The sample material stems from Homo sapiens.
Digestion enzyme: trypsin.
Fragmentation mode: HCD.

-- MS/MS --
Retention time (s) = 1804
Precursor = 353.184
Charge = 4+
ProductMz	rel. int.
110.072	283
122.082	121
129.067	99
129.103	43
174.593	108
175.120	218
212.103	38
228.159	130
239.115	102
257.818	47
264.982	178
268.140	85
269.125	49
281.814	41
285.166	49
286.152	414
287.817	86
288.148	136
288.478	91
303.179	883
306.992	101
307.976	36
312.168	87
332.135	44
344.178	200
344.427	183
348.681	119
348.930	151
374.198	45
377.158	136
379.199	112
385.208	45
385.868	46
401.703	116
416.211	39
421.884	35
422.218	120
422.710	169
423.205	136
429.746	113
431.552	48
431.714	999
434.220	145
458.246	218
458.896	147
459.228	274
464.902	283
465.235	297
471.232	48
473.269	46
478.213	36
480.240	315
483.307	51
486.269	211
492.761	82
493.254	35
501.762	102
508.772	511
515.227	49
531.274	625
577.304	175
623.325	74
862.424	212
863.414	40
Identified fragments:
ion	m/z
y1	175.12
y2	303.18
y3	434.22
y4	531.27
y6++	401.70
y6+++	268.14
y7++	458.25
y8++	508.77
y9++	577.30
y9+++	385.21
y2-H2O	285.17
y2-NH3	286.15
y3-H2O	416.21
b2-H2O	239.12
b3-NH3	377.16
b4-NH3	478.21
b6-NH3++	374.20
b7-NH3	862.42
b7-NH3++	431.71
b8-NH3++	480.24
precursor-H2O++++	348.68
precursor-NH3++++	348.93
int(TLRD)	486.27
immonium H	110.07
Ranked matches:
- QQHTLRDPMQR [0.99]
Molecular formula: C57H96N22O18S | Intensity explained: 60% | Cleavages seen: 8 of 10 | Taxon: Homo sapiens | Order taken from the database: R6-D7